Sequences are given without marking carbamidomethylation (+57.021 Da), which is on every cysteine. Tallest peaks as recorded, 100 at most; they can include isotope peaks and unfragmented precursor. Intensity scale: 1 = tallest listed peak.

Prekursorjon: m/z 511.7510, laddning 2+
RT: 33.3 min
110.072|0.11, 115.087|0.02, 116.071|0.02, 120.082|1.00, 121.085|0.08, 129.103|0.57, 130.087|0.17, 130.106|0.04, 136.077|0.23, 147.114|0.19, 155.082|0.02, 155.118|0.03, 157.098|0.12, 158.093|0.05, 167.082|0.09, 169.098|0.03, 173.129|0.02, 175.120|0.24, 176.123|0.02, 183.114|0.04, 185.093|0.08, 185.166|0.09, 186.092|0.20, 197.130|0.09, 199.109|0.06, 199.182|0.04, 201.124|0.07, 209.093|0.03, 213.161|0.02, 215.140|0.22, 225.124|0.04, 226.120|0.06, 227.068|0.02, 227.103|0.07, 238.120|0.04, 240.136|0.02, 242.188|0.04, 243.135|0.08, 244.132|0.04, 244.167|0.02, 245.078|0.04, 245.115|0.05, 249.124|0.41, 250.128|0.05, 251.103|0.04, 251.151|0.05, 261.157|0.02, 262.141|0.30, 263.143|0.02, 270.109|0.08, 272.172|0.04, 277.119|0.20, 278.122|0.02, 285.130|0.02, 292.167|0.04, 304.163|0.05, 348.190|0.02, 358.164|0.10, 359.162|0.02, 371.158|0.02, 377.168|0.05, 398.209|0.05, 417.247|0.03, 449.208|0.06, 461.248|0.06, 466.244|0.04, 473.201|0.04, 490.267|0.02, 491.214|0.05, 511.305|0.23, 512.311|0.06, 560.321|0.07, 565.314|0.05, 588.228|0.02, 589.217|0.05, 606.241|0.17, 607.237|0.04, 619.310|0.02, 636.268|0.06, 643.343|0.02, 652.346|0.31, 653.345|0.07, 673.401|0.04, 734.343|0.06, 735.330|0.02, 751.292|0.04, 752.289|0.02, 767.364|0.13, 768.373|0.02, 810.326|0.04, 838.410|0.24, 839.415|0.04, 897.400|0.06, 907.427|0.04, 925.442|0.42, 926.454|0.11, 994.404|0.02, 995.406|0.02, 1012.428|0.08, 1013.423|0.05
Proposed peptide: PSADSVQYR - 0.99
Modifications: none
Theoretical neutral mass: 1021.4829 Da
Order taken from the database: A3-D4, Q7-Y8
Marked peaks: imm. Y = 136.077, a2 = 157.098, y1-17 = 158.093, b2-18 = 167.082, y1 = 175.120, y1 M+1 = 176.123, b2 = 185.093, b3-18 = 238.120, b4 = 371.158, y3 = 466.244, y4 = 565.314, y5 = 652.346, y5 M+1 = 653.345, y7 = 838.410, y7 M+1 = 839.415, y8-18 = 907.427, y8 = 925.442, y8 M+1 = 926.454

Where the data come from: Taxonomy: Homo sapiens. Fragmentation = HCD.